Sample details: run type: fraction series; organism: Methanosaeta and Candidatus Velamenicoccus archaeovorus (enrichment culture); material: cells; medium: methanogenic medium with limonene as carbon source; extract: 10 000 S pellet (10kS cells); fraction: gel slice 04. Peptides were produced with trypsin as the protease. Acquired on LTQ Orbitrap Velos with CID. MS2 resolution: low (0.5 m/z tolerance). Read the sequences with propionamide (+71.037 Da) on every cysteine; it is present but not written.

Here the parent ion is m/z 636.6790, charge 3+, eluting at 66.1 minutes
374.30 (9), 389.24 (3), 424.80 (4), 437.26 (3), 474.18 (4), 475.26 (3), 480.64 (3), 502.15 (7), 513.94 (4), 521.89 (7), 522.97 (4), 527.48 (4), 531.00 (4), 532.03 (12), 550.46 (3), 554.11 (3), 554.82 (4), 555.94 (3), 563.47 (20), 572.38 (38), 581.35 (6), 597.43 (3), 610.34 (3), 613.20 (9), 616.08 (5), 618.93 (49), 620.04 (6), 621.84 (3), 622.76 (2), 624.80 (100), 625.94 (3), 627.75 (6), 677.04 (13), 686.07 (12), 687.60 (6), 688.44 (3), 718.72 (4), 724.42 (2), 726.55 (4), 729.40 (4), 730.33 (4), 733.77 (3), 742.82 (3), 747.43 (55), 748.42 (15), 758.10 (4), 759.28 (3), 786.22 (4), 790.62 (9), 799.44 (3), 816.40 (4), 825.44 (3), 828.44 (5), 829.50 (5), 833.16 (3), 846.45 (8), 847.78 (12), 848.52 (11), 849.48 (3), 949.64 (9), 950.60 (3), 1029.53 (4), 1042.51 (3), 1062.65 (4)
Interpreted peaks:
- 437.26: y3
- 848.52: y7
- 949.64: y8
- 1062.65: y9
- 532.03: y9^2
- 846.45: b7
- 686.07: y12-H2O^2
- 389.24: b3-H2O
- 828.44: b7-H2O
- 829.50: b7-NH3
- 374.30: y6^2 or b6^2
- 572.38: b10-H2O^2 or y10-H2O^2
- 747.43: y6 or b6
- 849.48: y7 M+1
- 950.60: y8 M+1
What it could be:
  EYNLNLVLTTPNVVYR	strong, 90%
Mods: none
Chemical formula: C87H138N22O26
Monoisotopic mass: 1907.0153 Da
Intensity explained: 32%
Bonds covered: 4 of 15